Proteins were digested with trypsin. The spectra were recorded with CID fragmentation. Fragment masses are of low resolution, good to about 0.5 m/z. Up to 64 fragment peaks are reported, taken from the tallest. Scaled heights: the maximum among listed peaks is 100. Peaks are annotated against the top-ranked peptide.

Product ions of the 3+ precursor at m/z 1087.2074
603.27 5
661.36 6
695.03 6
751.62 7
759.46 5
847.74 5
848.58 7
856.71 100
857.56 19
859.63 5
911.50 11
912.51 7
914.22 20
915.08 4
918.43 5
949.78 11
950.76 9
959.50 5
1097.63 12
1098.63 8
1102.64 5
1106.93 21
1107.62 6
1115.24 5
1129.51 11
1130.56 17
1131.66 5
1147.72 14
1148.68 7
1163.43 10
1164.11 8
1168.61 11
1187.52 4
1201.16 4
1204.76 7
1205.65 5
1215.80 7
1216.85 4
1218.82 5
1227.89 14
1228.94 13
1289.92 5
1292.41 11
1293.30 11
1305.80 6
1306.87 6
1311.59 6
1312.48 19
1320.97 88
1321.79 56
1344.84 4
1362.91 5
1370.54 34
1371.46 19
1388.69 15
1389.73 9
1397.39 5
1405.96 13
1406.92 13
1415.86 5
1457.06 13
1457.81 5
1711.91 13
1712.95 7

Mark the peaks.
{"y(6)": 661.36, "y(8)": 911.50, "y(9)": 1097.63, "y(10)": 1168.61, "y(12)": 1388.69, "y(12)++": 695.03, "y(15)": 1711.91, "y(15)++": 856.71, "y(16)++": 914.22, "y(17)++": 949.78, "y(21)++": 1106.93, "y(22)++": 1163.43, "y(23)++": 1227.89, "y(24)++": 1292.41, "y(25)++": 1320.97, "y(26)++": 1370.54, "y(27)++": 1405.96, "b(11)": 1147.72, "b(13)": 1305.80, "b(6)-NH3": 603.27, "b(9)-NH3": 918.43, "b(11)-H2O": 1129.51, "b(11)-NH3": 1130.56, "b(12)-NH3": 1187.52, "y(8) M+1": 912.51, "y(9) M+1": 1098.63, "b(11)-NH3 M+1": 1131.66, "b(11) M+1": 1148.68, "b(13) M+1": 1306.87, "y(12) M+1": 1389.73, "y(15) M+1": 1712.95}

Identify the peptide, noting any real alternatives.
NSFTAVGEELVGTGADPLLGYAWHINNTGQK [firm]

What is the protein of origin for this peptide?
Putative extracellular serine protease (Bd0376, Q6MQT4, Bdellovibrio bacteriovorus), residues 22 to 52.

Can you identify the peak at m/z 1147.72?
Peak m/z 1147.72 -> b(11): the first 11 residues (NSFTAVGEELV), charge 1+.

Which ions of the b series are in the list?
b11 and b13.